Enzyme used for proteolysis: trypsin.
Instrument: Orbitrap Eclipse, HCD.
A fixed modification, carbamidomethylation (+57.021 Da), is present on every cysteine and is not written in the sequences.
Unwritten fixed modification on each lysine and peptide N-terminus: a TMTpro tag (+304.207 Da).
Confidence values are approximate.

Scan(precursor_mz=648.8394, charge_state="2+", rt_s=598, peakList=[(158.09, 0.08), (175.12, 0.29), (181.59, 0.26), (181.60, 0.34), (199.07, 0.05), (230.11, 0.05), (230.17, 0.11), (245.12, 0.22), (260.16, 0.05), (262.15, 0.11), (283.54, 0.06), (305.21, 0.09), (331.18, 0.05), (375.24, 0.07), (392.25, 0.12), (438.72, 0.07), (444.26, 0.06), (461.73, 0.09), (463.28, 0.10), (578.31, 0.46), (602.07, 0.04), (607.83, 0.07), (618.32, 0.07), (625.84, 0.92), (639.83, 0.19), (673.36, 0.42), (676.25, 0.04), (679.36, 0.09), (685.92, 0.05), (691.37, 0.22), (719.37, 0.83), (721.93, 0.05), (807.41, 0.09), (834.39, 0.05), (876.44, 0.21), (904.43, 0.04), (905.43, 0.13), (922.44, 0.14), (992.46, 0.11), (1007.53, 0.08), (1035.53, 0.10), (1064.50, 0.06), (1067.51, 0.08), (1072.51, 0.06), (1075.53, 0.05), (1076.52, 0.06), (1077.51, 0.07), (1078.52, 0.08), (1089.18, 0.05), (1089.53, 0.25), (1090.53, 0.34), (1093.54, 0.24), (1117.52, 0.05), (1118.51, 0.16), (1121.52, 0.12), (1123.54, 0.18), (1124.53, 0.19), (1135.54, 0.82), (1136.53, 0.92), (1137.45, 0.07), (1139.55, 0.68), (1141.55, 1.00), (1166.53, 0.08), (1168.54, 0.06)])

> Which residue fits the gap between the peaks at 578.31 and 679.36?
Observed 101.05, residue mass 101.05, matched to threonine (T).

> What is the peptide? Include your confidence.
1. SADTQS[Formyl]ISR	0.90

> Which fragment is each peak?
y1-NH3 158.09, y1 175.12, y2-NH3 245.12, y2 262.15, whole tag 305.21, y3 375.24, b1 392.25, b2 463.28, b3 578.31, y5 618.32, parent-H2O++ 639.83, b4 679.36, y6 719.37, b5 807.41, y7 834.39, b6-H2O 904.43, y8 905.43, b6 922.44, a7 1007.53, b7 1035.53

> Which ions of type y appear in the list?
y1, y2, y3, y5, y6, y7 and y8.